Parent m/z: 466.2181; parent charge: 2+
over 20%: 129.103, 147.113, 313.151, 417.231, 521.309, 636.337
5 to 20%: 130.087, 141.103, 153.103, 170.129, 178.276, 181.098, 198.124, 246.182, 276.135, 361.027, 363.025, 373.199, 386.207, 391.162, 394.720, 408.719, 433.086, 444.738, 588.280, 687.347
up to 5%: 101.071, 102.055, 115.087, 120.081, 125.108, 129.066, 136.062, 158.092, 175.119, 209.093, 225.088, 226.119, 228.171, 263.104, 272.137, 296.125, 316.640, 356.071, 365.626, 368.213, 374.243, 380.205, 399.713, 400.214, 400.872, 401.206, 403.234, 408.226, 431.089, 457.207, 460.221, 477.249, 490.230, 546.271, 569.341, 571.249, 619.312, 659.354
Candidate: S[Phospho]KDFQVK - secure, 99%
Mods: phosphorylation on S1; Formula: C38H63N10O15P; Precursor error: +0.5 ppm; Bond coverage: 5 of 6; Order not fixed by the main ion series: S1-K2
Identified fragments: immonium Q at 101.071; immonium F at 120.081; y1-H2O at 129.103; y1-NH3 at 130.087; y1 at 147.113; b2-H3PO4 at 198.124; y2-H2O at 228.171; y2 at 246.182; int. DF at 263.104; int. FQ at 276.135; b3-H3PO4 at 313.151; y3 at 374.243; int. DFQ at 391.162; precursor-H3PO4++ at 417.231; b4-H3PO4 at 460.221; int. DFQV at 490.230; y4 at 521.309; b5-H3PO4 at 588.280; y5-NH3 at 619.312; y5 at 636.337; b6-H3PO4 at 687.347

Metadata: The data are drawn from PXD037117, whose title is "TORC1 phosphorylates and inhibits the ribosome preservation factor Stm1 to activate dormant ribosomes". Species in the dataset: Saccharomyces cerevisiae and Homo sapiens. The sample: extract: phosphopeptides (Fe(III)-IMAC enrichment). Measurements were performed with Orbitrap Fusion Lumos as the instrument.